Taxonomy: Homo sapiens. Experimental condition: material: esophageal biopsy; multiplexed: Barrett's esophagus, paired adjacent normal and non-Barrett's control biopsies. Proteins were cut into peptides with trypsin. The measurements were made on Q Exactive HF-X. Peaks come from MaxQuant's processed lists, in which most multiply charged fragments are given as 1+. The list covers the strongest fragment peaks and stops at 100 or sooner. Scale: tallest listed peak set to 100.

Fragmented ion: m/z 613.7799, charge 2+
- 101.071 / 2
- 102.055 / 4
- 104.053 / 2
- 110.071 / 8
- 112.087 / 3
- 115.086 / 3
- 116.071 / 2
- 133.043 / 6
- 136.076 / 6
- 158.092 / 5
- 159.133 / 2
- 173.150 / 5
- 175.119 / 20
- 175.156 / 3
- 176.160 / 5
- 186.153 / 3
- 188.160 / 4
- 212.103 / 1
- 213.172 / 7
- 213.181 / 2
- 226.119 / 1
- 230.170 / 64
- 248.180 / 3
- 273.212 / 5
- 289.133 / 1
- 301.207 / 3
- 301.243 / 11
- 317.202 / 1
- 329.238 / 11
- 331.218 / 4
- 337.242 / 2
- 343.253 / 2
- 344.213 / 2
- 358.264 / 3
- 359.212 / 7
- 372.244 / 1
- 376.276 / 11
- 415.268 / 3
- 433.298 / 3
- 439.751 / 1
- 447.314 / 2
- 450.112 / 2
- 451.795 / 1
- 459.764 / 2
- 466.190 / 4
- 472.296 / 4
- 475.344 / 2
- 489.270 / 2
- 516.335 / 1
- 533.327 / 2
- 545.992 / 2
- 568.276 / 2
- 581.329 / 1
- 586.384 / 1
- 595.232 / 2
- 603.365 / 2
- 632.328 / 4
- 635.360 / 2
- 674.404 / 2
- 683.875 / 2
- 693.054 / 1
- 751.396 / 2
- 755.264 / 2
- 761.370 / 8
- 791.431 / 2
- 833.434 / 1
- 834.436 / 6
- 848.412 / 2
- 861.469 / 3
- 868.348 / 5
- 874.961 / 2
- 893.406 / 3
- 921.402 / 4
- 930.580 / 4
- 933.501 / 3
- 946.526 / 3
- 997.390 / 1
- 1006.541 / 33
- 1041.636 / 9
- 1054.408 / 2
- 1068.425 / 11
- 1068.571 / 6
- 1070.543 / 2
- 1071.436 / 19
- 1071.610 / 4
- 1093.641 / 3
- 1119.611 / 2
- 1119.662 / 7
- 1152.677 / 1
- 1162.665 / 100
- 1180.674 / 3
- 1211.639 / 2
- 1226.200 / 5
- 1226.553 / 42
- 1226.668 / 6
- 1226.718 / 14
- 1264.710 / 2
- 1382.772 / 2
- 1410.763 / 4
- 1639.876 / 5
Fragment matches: [(175.119, "y1 +R"), (466.190, "y3 +C[+57.0215]M"), (595.232, "y4 +E"), (755.264, "y5 +C[+57.0215]"), (868.348, "y6 +L"), (359.212, "b1 +[+229.1629]-E"), (472.296, "b2 +L"), (632.328, "b3 +C[+57.0215]"), (761.370, "b4 +E"), (921.402, "b5 +C[+57.0215]"), (158.092, "y1-NH3"), (289.133, "y2-NH3"), (331.218, "a1"), (893.406, "a5"), (1226.553, "p"), (102.055, "imm. E"), (104.053, "imm. M"), (112.087, "imm. R-NH3"), (133.043, "imm. C(cam)"), (230.170, "tag ion")]
Best match: [+229.1629]-ELC[+57.0215]EC[+57.0215]MR
Confidence: highly likely, 90%
Molecular formula: C45[13C]4H84N13[15N]O16S3; Matched intensity: 32%; Cleavages seen: 6 of 6; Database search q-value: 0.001; Measured neutral mass: 1225.545 Da; Stretches of unproven order: none